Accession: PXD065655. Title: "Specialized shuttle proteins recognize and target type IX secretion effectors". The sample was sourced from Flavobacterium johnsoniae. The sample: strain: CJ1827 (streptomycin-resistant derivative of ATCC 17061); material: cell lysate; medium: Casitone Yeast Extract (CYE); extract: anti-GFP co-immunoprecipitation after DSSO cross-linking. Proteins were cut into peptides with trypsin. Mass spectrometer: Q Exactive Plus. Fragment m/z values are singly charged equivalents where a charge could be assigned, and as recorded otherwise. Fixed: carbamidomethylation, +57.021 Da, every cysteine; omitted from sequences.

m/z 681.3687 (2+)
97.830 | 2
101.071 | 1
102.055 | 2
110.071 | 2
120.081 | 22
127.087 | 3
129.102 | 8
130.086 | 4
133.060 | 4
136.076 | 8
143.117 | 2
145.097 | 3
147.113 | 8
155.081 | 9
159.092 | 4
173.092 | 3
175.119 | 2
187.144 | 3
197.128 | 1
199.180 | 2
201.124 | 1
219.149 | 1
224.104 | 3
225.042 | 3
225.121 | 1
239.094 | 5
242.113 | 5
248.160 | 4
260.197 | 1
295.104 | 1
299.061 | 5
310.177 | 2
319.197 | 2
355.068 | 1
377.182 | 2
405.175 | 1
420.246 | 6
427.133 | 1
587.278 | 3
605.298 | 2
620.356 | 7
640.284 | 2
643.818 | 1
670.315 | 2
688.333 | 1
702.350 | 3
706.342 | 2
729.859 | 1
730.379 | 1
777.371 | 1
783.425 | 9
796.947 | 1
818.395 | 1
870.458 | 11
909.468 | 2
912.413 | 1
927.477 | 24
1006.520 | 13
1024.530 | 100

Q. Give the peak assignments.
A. 147.113 y1 | 248.160 y2 | 319.197 y3 | 420.246 y4 | 620.356 y6 | 783.425 y7 | 870.458 y8 | 927.477 y9 | 1024.530 y10 | 225.121 b2 | 129.102 y1-H2O | 130.086 y1-NH3 | 909.468 y9-H2O | 1006.520 y10-H2O | 197.128 a2 | 127.087 int PG-CO | 145.097 int TA-CO | 155.081 int PG | 173.092 int TA | 201.124 int SI | 224.104 int PGS-H2O | 242.113 int PGS | 405.175 int PGSY | 101.071 immonium Q | 136.076 immonium Y

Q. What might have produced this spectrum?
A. {"(-17.03)-QILPGSYSITATK": "very strong, 99%"}

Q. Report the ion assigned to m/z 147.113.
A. Identity of m/z 147.113: y1 - the last residue (K), charge 1+.